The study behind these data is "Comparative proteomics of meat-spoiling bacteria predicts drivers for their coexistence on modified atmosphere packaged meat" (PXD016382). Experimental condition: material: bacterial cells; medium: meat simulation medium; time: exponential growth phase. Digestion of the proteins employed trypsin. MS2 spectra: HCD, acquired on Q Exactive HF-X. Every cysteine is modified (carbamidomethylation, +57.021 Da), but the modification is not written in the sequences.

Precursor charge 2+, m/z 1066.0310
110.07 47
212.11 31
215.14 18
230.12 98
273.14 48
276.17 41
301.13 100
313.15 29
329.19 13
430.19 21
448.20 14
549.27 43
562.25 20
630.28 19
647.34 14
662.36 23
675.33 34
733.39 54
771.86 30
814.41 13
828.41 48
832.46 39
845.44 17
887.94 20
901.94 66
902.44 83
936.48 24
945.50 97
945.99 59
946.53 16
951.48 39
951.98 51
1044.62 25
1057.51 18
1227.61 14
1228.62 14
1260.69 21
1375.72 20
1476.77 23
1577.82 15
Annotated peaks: y2 +PN = 230.12 | y3 +V = 329.19 | b2 +HY = 301.13 | b3 +F = 448.20 | b4 +N = 562.25 | b5 +I = 675.33 | b7 +GI = 845.44 | b14(2+) = 771.86 | b15(2+) +L = 828.41 | b16(2+) +F = 901.94 | b17(2+) +V = 951.48 | y2-18 = 212.11 | b3-18 = 430.19 | a2 = 273.14 | a5 = 647.34 | prec-17(2+) = 1057.51 | imm(H) = 110.07 | b16(2+) iso1 = 902.44 | b17(2+) iso1 = 951.98
Candidates:
* HYFNIGIATDTDHGLFVPN - 99%
Molecular formula: C98H139N25O29 | Precursor error: +14.3 ppm | Matched intensity: 56% | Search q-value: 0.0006 | From protein: Dihydrolipoamide acetyltransferase component of pyruvate dehydrogenase complex (RAK27_16750, A0AAW9K7Y3) | Organism: Carnobacterium maltaromaticum | Termini: one end was not made by the enzyme | Residues the ladder does not order: H1-Y2, G6-I7, A8-G14, P18-N19